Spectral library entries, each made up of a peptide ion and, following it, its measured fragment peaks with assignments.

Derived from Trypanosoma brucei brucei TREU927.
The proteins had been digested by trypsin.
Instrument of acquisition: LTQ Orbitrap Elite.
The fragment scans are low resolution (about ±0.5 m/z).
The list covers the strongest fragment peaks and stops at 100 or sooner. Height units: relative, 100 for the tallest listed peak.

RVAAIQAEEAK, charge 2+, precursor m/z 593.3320
968.48 : 100% b9+
584.56 : 81% prec-H2O++
1039.61 : 51% b10+
839.49 : 50% b8+
969.55 : 49% b9+ isotope
218.09 : 44% y2+
639.39 : 37% b6+
511.33 : 37% b5+
710.42 : 27% b7+
840.55 : 24% b8+ isotope
788.63 : 23%
329.13 : 21% y3-H2O+ or y6-H2O++
585.34 : 21%
1040.56 : 20% b10+ isotope
547.31 : 18% y5+
330.19 : 15%
347.14 : 14% y3+
201.06 : 14% y2-NH3+
355.66 : 14%
272.12 : 12%
398.25 : 11% b4+
273.13 : 11%
484.64 : 11%
512.28 : 10% b5+ isotope
200.14 : 10% y2-H2O+
640.41 : 9% b6+ isotope
1029.56 : 9% y10+
1057.62 : 9%
483.35 : 8% a5+
940.57 : 8%
711.47 : 8% b7+ isotope
930.58 : 8% y9+
241.13 : 7%
941.59 : 7%
476.31 : 7% y4+
458.29 : 6% y4-H2O+
568.98 : 6%
811.56 : 6%
657.37 : 6% y6-H2O+
312.16 : 6%
951.64 : 6%
658.41 : 6%
682.48 : 6% a7+
724.04 : 6%
575.85 : 6%
571.51 : 5%
1058.59 : 5%
548.36 : 5% y5+ isotope
320.22 : 5%
580.56 : 5%
822.49 : 5% b8-NH3+
256.22 : 5% b2+
952.57 : 4%
420.39 : 4%
406.40 : 4%
611.39 : 4% a6+
675.37 : 4% y6+
985.34 : 4%
485.47 : 4%
327.23 : 4% b3+
563.81 : 4%
787.96 : 4%
1056.63 : 4%
789.55 : 4%
528.46 : 3%
683.57 : 3%
440.24 : 3%
1030.58 : 3% y10+ isotope
492.84 : 3%
356.33 : 3%
183.11 : 3%
211.29 : 3%
311.19 : 3%
1011.66 : 3%
219.14 : 3%
1022.64 : 3%
242.18 : 3%
693.42 : 3% b7-NH3+
268.06 : 3%
1126.72 : 3%
577.44 : 3%
622.41 : 3% b6-NH3+
1127.71 : 2%
348.23 : 2%
370.40 : 2%
341.66 : 2%
701.34 : 2%
924.49 : 2%
659.28 : 2%
597.43 : 2%
986.53 : 2%
993.69 : 2%
728.44 : 2%
529.39 : 2%
676.34 : 2% y6+ isotope
1012.57 : 2%
984.34 : 2%
313.13 : 2%
891.38 : 2%
812.54 : 2%
Match confidence: 99%

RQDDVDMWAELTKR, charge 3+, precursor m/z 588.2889
717.51 : 100% y6+
860.39 : 88% b7+
517.57 : 85% y4+ or y8++
646.47 : 78% y5+
729.37 : 73% b6+
515.17 : 38%
404.28 : 38% y3+
578.59 : 37%
861.47 : 36% b7+ isotope
718.51 : 33% y6+ isotope
518.33 : 33%
523.55 : 28% b8++
903.57 : 26% y7+
730.46 : 25% b6+ isotope
440.38 : 25%
452.42 : 24% y7++
579.48 : 23%
647.43 : 20% y5+ isotope
559.41 : 18% b9++
545.41 : 18%
625.49 : 17%
1046.52 : 17% b8+
359.36 : 15% y6++
431.05 : 14% b7++
804.22 : 14% y13++
624.81 : 14% y10++
314.67 : 11%
904.55 : 11% y7+ isotope
570.48 : 9%
832.31 : 9%
524.58 : 9%
774.85 : 8%
628.42 : 8% y5-H2O+
614.45 : 8% b5+
565.71 : 8%
516.22 : 8%
1047.54 : 7% b8+ isotope
566.66 : 7%
623.78 : 7% b10++
575.66 : 7%
576.55 : 7%
500.63 : 7%
567.70 : 7%
539.11 : 7%
862.64 : 7%
699.46 : 7% y6-H2O+
259.35 : 7%
405.39 : 6% y3+ isotope
654.16 : 6%
400.29 : 6% b3+
569.55 : 6%
562.70 : 6%
577.34 : 6%
682.64 : 6%
805.19 : 6%
740.44 : 5%
775.73 : 5%
731.46 : 5%
509.75 : 5%
187.15 : 5%
543.45 : 5%
988.58 : 5%
886.48 : 5%
365.51 : 5%
175.13 : 5% y1+
568.84 : 4%
501.29 : 4%
711.81 : 4%
793.32 : 4%
244.19 : 4%
852.54 : 4%
683.40 : 4%
230.13 : 4%
778.33 : 4%
510.38 : 4%
700.48 : 4%
389.28 : 4%
844.51 : 4%
1247.63 : 4%
573.77 : 4%
818.64 : 4%
303.25 : 4% y2+
655.55 : 4%
629.51 : 4%
550.72 : 4%
414.60 : 4%
989.52 : 4%
816.50 : 4%
879.59 : 4%
499.51 : 4%
459.52 : 4%
835.59 : 4%
473.35 : 4%
485.20 : 4%
484.14 : 4%
461.41 : 4%
219.14 : 4%
268.14 : 3%
329.58 : 3%
1034.80 : 3%
Match confidence: 99%

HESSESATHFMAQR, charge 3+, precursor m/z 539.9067
676.52 : 100% y12++
652.35 : 62% y5+
741.07 : 52% y13++
395.30 : 38% y6++
505.26 : 38% y4+
732.04 : 31% y13-H2O++
687.18 : 28%
527.89 : 25%
524.79 : 23% y9++
483.88 : 23% b9++
474.82 : 23% b9-H2O++
530.53 : 22%
267.16 : 20% b2+
741.98 : 18%
677.30 : 17%
667.53 : 17% y12-H2O++
445.98 : 14% y7++
653.38 : 14% y5+ isotope
789.45 : 13% y6+
557.46 : 12% b10++
829.50 : 11% b8+
622.60 : 11% b11++
460.93 : 10%
723.07 : 10%
249.13 : 9% b2-H2O+
811.44 : 9%
570.25 : 9% b5+
623.46 : 8%
461.76 : 8%
506.44 : 8% y4+ isotope
632.96 : 8%
658.67 : 8%
688.32 : 7%
890.47 : 7% y7+
668.36 : 7%
552.17 : 7%
521.89 : 7%
531.31 : 7%
176.06 : 6%
519.97 : 6%
239.13 : 6% a2+
465.97 : 6%
830.42 : 6% b8+ isotope
357.23 : 6%
221.12 : 5%
447.01 : 5%
374.28 : 5% y3+
507.37 : 5%
689.03 : 5%
732.96 : 5%
728.41 : 5% b7+
558.17 : 5%
516.35 : 5%
834.51 : 5%
525.73 : 5%
572.21 : 5%
790.39 : 5% y6+ isotope
529.68 : 5%
495.85 : 4%
654.47 : 4%
493.99 : 4%
512.62 : 4%
469.85 : 4%
528.73 : 4%
484.83 : 4%
710.36 : 4%
285.12 : 4%
874.55 : 4%
481.57 : 4%
721.32 : 4%
354.18 : 4% b3+
437.35 : 3%
533.10 : 3%
355.70 : 3%
590.31 : 3%
475.79 : 3%
812.41 : 3%
518.23 : 3%
396.21 : 3%
713.68 : 3%
175.15 : 3% y1+
700.36 : 3%
893.53 : 3%
571.35 : 3% b5+ isotope
306.15 : 3%
509.25 : 3%
785.28 : 3%
729.36 : 3% b7+ isotope
657.37 : 3% b6+
243.04 : 3%
517.37 : 3%
678.16 : 2%
250.07 : 2%
185.22 : 2%
217.08 : 2%
441.34 : 2%
448.11 : 2%
268.15 : 2%
501.10 : 2%
633.83 : 2%
Match confidence: 99%

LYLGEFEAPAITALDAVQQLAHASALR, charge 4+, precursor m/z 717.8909
690.39 : 100% y13++
747.18 : 83% y14++
649.74 : 59% y19+++
597.62 : 55% y11++
680.28 : 52% b13-H2O++
700.01 : 50%
782.83 : 47% y15++
923.59 : 47% b8+
833.32 : 43% y16++
973.95 : 39% y19++
925.48 : 38% y18++
1093.75 : 37%
955.59 : 35%
708.89 : 34%
598.28 : 32%
945.73 : 32%
689.13 : 31% b13++
701.98 : 31%
682.35 : 26%
327.74 : 26%
576.42 : 26% b5+
691.06 : 26%
701.29 : 26%
702.89 : 26%
852.48 : 24% b7+
730.47 : 22%
913.76 : 22%
249.31 : 21% a2+
454.29 : 21%
834.48 : 21%
851.04 : 20%
1108.65 : 20%
841.98 : 19%
390.31 : 18% b3+
675.45 : 18%
700.68 : 18%
1205.85 : 18%
681.20 : 18%
683.53 : 18%
728.45 : 18%
839.60 : 18%
853.71 : 18%
645.22 : 17%
900.05 : 17%
1029.98 : 17%
486.03 : 16%
546.49 : 16%
838.75 : 16% b16++ or y8+
903.68 : 16%
539.49 : 15%
710.10 : 15%
765.29 : 15%
815.07 : 15%
948.49 : 15%
989.66 : 15%
255.12 : 14%
474.86 : 14%
592.44 : 14%
603.26 : 14%
623.30 : 14%
731.64 : 14%
739.41 : 14%
783.58 : 14%
797.45 : 14%
888.53 : 14%
1186.89 : 14%
946.52 : 14%
499.64 : 13%
652.84 : 13%
727.40 : 13%
498.36 : 13%
538.85 : 13%
632.93 : 13%
600.96 : 12%
636.28 : 12%
646.80 : 12%
667.52 : 12%
865.29 : 12%
1000.25 : 12%
341.07 : 11%
514.08 : 11%
605.24 : 11%
725.41 : 11% y7+
890.96 : 11%
1010.15 : 11%
1091.72 : 11% b10+
397.26 : 11%
429.21 : 11%
520.30 : 11%
599.53 : 11%
633.88 : 11%
745.64 : 11% b14++
1100.66 : 11%
1073.39 : 10%
1431.01 : 10%
270.26 : 9% y2-H2O+
363.08 : 9%
547.93 : 9%
669.34 : 9%
723.46 : 9% b6+
Match confidence: 90%

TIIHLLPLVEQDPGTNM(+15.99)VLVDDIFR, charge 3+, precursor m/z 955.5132
746.85 : 100% y13++
747.63 : 61%
1372.86 : 44% b12+
1100.64 : 42% b20++
691.59 : 38% b6+
665.32 : 36% y5+
1373.90 : 31% b12+ isotope
877.57 : 30% y7+
1087.94 : 29% y19++
764.50 : 28% y6+
1051.56 : 26% b19++
1001.71 : 25%
994.89 : 23% b18++
1000.73 : 22% b9+
738.03 : 22% y13-H2O++
1257.74 : 21% b11+
805.52 : 20% b15-H2O++
932.96 : 19% y16++
1492.97 : 19%
1493.85 : 18%
1272.90 : 17%
1101.62 : 16%
868.53 : 15% y15++
804.72 : 14% y14++
1129.72 : 13% b10+
738.92 : 12%
924.41 : 12%
666.51 : 12% y5+ isotope
765.43 : 11% y6+ isotope
550.38 : 11% y4+
986.60 : 11%
792.36 : 11%
976.66 : 11% y8+
814.49 : 10% b15++
938.12 : 10%
682.38 : 10%
1346.18 : 10% b24++
1043.89 : 10%
1258.82 : 9% b11+ isotope
1238.86 : 9%
901.70 : 9% b8+
1092.23 : 9%
435.34 : 9% y3+
1123.70 : 9% y9+
338.07 : 8%
692.51 : 8% b6+ isotope
841.05 : 8%
322.19 : 8% y2+
578.42 : 8% b5+
940.54 : 8%
500.13 : 7%
933.82 : 7%
726.94 : 7%
1130.79 : 7% b10+ isotope
567.41 : 6%
945.14 : 6% b17++
878.61 : 6% y7+ isotope
842.90 : 6%
1078.93 : 6%
795.41 : 6%
1135.41 : 6%
1383.36 : 6%
1079.62 : 6%
936.88 : 6%
883.52 : 5%
785.07 : 5%
888.95 : 5%
1088.69 : 5%
650.98 : 5%
1006.72 : 5%
977.75 : 5% y8+ isotope
939.47 : 5%
1115.36 : 5%
500.93 : 5%
813.52 : 5%
1029.68 : 5%
1033.22 : 5%
1312.79 : 5%
1374.96 : 5%
915.23 : 5%
1237.59 : 5%
749.45 : 5%
962.61 : 5%
1269.79 : 4%
1474.78 : 4% y13-H2O+
972.51 : 4%
1173.62 : 4%
1144.72 : 4%
1403.74 : 4%
1136.13 : 4%
800.92 : 4%
934.54 : 4%
1338.19 : 4%
515.53 : 4%
812.08 : 4%
673.59 : 4% b6-H2O+
1111.31 : 4%
1405.79 : 4%
1607.83 : 4% y14+
326.12 : 4%
Match confidence: 99%

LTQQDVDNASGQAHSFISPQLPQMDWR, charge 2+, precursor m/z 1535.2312
1517.79 : 100% y12+
1170.58 : 79% y9+
1171.76 : 64% y9+ isotope
1465.78 : 63% b14+
1257.65 : 62% y10+ or b12+
1813.90 : 59%
1743.00 : 58%
1604.95 : 53% y13+
1882.91 : 43% b18-NH3+
1466.65 : 43% b14+ isotope
832.44 : 38% y6+
1370.77 : 37% y11+
1135.77 : 32% y20++
1866.16 : 30%
1796.97 : 29%
1518.85 : 29% y12+ isotope
1665.80 : 29%
1258.78 : 28%
1371.65 : 28% y11+ isotope
1411.21 : 28%
1699.85 : 27% b16+
1486.61 : 21%
476.32 : 21% y3+
1882.04 : 21% b18-H2O+
1813.03 : 21% y15+ or b17+
1899.77 : 20%
1741.88 : 19% y14+
1509.40 : 18%
1553.87 : 17%
1057.56 : 16%
945.60 : 14% y7+
648.24 : 14%
1043.47 : 13%
1283.86 : 13%
1449.87 : 13%
1847.89 : 13%
1177.75 : 13%
1606.99 : 12%
678.31 : 11%
1605.84 : 11% y13+ isotope
1923.97 : 11% y16-NH3+
1795.72 : 11%
1098.61 : 11%
800.33 : 11% b7+
1253.14 : 10%
1941.07 : 10% y16+
985.67 : 10% b9+
1239.79 : 9%
685.23 : 9%
1183.79 : 9%
1448.63 : 9%
1863.96 : 9%
1843.02 : 8%
1240.84 : 8%
851.68 : 8%
1894.58 : 8%
1749.72 : 7%
1587.21 : 7%
1564.50 : 7%
1672.75 : 7%
805.46 : 7%
1744.04 : 7%
1831.00 : 7%
448.71 : 7%
571.36 : 7%
1127.27 : 7%
1136.65 : 7%
1432.75 : 7%
1637.85 : 7%
1172.58 : 6%
953.44 : 6%
1884.09 : 6% b18-NH3+ isotope
754.34 : 5%
614.27 : 5%
1028.51 : 5%
1153.88 : 5%
1471.49 : 5%
1653.78 : 5%
1440.41 : 5%
1484.13 : 5%
1015.80 : 5%
1210.84 : 5%
1725.36 : 5%
1998.96 : 5%
1816.02 : 4%
798.34 : 4%
809.36 : 4%
1300.98 : 4%
1877.02 : 4%
833.57 : 3% y6+ isotope
997.46 : 3%
1146.41 : 3%
1638.99 : 3%
769.24 : 3%
Match confidence: 99%